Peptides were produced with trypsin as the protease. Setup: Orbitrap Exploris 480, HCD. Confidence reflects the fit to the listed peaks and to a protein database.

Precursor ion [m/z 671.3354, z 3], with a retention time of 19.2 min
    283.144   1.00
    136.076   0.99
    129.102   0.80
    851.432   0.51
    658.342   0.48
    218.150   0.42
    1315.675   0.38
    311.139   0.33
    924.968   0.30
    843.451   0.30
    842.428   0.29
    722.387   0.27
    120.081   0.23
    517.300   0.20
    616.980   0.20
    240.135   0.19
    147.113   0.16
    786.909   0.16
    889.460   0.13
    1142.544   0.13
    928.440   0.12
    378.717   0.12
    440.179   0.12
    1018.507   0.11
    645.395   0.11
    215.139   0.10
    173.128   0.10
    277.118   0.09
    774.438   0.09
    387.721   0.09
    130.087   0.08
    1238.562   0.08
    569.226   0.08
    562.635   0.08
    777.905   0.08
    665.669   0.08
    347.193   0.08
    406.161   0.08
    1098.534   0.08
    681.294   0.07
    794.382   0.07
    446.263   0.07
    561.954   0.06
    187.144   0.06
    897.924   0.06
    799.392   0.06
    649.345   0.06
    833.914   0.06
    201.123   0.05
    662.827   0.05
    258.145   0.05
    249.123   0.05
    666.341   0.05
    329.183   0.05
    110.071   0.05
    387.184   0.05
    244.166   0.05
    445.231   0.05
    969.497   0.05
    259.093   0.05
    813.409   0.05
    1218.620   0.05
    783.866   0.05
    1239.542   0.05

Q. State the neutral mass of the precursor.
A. That works out to 2010.984 Da: (m/z − 1.00728) × 3.

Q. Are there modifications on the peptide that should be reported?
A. None to report.

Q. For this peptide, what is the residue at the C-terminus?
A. Lysine (K).

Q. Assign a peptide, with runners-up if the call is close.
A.
* YFEEKPSLEDEKAVEAK (near certain)

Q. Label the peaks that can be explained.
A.
147.113	y1
218.150	y2
347.193	y3
446.263	y4
517.300	y5
645.395	y6
774.438	y7
387.721	y7++
889.460	y8
445.231	y8++
1018.507	y9
1218.620	y11
1315.675	y12
658.342	y12++
722.387	y13++
786.909	y14++
851.432	y15++
924.968	y16++
616.980	y16+++
311.139	b2
440.179	b3
569.226	b4
794.382	b6
1238.562	b10
783.866	b13++
897.924	b15++
129.102	y1-H2O
130.087	y1-NH3
201.123	y2-NH3
329.183	y3-H2O
378.717	y7-H2O++
649.345	y12-H2O++
777.905	y14-H2O++
842.428	y15-H2O++
283.144	a2
240.135	int(EK-H2O)
249.123	int(FE-CO)
258.145	int(EK)
259.093	int(EE)
277.118	int(FE)
406.161	int(FEE)
120.081	imm(F)
136.076	imm(Y)